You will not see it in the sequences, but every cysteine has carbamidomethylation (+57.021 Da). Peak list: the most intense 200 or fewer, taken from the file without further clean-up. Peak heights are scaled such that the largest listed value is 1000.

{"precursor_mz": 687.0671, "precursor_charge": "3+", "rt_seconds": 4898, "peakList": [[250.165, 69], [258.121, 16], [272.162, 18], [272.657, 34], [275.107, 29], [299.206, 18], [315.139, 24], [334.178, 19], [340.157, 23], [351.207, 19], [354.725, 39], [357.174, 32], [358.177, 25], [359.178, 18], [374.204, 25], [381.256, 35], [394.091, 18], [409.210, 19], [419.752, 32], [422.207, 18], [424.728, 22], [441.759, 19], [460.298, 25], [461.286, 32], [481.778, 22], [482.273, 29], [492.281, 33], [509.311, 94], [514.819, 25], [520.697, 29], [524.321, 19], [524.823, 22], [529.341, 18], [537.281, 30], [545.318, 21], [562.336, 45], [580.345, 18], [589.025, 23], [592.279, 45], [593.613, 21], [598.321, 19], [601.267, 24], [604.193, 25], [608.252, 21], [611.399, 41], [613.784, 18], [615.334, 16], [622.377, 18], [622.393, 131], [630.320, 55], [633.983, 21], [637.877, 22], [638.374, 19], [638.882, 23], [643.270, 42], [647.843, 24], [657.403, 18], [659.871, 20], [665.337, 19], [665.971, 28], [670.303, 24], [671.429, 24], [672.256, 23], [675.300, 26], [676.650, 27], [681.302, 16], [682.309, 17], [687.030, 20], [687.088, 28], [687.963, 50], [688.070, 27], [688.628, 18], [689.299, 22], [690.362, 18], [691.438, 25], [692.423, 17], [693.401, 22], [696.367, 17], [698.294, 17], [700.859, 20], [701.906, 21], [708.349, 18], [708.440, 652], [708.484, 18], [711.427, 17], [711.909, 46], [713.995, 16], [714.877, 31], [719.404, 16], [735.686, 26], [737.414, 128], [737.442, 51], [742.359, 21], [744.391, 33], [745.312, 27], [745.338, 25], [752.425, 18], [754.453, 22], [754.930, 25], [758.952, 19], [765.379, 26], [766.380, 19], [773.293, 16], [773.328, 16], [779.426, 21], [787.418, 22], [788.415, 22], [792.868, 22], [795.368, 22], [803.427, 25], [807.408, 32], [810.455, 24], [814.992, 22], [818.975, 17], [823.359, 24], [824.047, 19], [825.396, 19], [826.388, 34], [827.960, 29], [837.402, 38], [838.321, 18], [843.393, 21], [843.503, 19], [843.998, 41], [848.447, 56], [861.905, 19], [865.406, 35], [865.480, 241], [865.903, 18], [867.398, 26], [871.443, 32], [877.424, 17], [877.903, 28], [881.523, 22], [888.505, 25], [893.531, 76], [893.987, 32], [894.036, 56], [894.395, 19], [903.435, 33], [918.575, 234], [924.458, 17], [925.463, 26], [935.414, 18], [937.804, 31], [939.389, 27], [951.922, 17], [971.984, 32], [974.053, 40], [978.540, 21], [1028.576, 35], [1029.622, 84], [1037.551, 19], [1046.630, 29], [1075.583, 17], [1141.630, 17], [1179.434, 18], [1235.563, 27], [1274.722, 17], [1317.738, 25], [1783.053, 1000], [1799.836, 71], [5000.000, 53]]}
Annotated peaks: y(6)^2 = 354.73, QLD internal = 357.17, b(3) = 374.20, IPIH internal = 461.29, PGLIQ internal = 509.31, y(9)-H2O^2 = 514.82, PIHLT internal = 562.34, y(5) = 611.40, PGLIQL internal = 622.39, y(11)^2 = 637.88, y(11)^2+i = 638.37, b(6) = 657.40, y(12)-NH3^2 = 693.40, y(12)^2 = 701.91, y(6) = 708.44, y(14)^2 = 814.99, y(15)^2 = 843.50, b(8)-NH3 = 881.52, y(8) = 918.58, y(9)-NH3 = 1029.62, y(9) = 1046.63, b(10) = 1141.63, y(16) = 1783.05
Shortlist:
1. LYPGLIQLDQPIPIHLTK: confident
Bond coverage: 9 of 17 | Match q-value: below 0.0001 | Observed mass: 2058.179 Da

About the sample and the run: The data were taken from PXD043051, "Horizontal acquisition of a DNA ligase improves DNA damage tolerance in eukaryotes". The sample was prepared from Adineta vaga. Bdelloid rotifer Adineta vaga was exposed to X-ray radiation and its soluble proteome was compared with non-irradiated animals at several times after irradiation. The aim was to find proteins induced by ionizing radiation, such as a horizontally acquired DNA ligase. Sample conditions: material: whole animal soluble protein extract. Proteins were proteolysed with trypsin. Measurements were performed with timsTOF Pro as the instrument.